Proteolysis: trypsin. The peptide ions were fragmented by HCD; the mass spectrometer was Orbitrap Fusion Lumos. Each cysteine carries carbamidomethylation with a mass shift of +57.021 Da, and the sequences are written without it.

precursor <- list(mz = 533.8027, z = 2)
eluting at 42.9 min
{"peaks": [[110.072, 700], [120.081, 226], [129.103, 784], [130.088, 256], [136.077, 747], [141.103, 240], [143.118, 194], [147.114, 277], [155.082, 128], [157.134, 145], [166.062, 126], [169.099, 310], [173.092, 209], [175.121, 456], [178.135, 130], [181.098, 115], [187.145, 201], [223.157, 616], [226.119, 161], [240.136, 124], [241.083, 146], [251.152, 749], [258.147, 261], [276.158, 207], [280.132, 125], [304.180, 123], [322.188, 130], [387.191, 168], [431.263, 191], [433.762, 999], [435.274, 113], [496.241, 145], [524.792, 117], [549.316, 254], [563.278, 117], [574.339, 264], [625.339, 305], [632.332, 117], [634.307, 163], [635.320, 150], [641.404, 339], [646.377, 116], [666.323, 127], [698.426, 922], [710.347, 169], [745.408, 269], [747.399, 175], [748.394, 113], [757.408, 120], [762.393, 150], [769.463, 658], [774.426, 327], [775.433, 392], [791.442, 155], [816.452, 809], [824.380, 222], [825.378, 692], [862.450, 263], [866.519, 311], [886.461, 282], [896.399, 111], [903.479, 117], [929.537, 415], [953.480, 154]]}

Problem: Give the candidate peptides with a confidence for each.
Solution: HLALNLQ[+0.9840]EK 90%

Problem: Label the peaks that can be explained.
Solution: {"y1 +K": 147.114, "y2 +E": 276.158, "y5 +NLQ[+0.9840]": 632.332, "y6 +L": 745.408, "y7 +A": 816.452, "y8 +L": 929.537, "b2 +HL": 251.152, "b3 +A": 322.188, "b4 +L": 435.274, "b5 +N": 549.316, "b7 +LQ[+0.9840]": 791.442, "y1-H2O": 129.103, "y1-NH3": 130.088, "y2-H2O": 258.147, "y3-H2O": 387.191, "b3-H2O": 304.180, "b7-NH3": 774.426, "a2": 223.157, "p-H2O++": 524.792, "Imm-H": 110.072}

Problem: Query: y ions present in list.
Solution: y1, y2, y5, y6, y7 and y8.

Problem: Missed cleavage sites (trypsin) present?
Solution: Zero missed sites.

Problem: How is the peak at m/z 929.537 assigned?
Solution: The ion y8 accounts for m/z 929.537: the last 8 residues (LALNLQEK), charge 1+.